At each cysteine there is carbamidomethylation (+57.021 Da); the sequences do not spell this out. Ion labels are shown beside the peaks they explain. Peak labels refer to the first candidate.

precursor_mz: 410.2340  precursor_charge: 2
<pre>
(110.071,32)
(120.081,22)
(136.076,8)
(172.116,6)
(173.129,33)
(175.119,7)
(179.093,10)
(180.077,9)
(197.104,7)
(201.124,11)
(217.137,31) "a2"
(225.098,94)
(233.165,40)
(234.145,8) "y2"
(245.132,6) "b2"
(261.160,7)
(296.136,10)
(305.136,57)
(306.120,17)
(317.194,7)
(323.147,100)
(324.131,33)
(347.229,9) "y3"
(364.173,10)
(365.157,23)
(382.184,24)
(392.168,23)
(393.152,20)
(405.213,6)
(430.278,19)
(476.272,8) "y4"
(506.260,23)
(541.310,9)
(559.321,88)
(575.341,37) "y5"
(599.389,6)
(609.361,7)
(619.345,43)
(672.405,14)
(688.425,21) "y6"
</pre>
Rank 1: MLVELSK 80%
Observed mass: 818.453 Da

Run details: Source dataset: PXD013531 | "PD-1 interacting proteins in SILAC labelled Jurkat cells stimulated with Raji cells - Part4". This sample is of Homo sapiens origin. The sample: strain: Jurkat T cells with heavy-labelled Raji B cells; material: PD-1-OST affinity-purified complexes from cell lysate; extract: Strep-Tactin affinity purification. The digest was prepared with trypsin. Data were collected on Orbitrap Fusion Lumos. Multiply charged fragments may be listed at their singly charged m/z, since the data were charge-deconvoluted.